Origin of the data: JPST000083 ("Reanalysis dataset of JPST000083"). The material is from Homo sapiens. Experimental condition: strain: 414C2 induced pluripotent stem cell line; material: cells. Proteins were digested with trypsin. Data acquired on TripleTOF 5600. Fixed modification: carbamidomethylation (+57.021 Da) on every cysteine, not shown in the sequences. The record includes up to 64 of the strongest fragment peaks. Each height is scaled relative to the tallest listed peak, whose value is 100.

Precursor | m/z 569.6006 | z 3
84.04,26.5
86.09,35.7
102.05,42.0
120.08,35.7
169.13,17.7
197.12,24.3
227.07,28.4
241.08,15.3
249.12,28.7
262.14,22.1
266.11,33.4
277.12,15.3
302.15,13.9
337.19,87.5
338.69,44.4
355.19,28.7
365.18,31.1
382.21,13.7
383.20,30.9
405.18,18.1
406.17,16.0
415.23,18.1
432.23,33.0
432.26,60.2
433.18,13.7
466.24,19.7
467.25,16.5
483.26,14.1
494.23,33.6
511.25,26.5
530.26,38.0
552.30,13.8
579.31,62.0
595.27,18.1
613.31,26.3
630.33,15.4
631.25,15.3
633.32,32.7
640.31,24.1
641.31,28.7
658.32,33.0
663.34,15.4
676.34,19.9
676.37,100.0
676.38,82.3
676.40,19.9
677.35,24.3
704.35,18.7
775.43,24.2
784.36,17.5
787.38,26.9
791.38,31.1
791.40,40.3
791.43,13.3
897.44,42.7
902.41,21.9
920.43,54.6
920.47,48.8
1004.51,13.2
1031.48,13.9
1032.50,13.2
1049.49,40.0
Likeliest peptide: EGPVQFEEDPFGLDK
Estimated probability: 0.99
Mods: none
Molecular formula: C77H111N17O27
Precursor error: -2.1 ppm
Bond coverage: 8 of 14
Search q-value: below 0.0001
Protein match: SNW domain-containing protein 1 (SNW1, Q13573)
Protein's organism: Homo sapiens
Neutral mass: 1705.780 Da
Stretches of unproven order: E1-V4, F11-L13, D14-K15
Fragment assignments:
- y2, 262.14
- y5, 579.31
- y6, 676.37
- y6^2+, 338.69
- y7, 791.40
- y8, 920.43
- y9, 1049.49
- b4, 383.20
- b5, 511.25
- b6, 658.32
- b7, 787.38
- y4-17, 415.23
- y8-18, 902.41
- y9-18, 1031.48
- b3-18, 266.11
- b4-18, 365.18
- b5-17, 494.23
- b6-18, 640.31
- b6-17, 641.31
- a5, 483.26
- a6, 630.33
- int(PFG), 302.15
- int(QFE), 405.18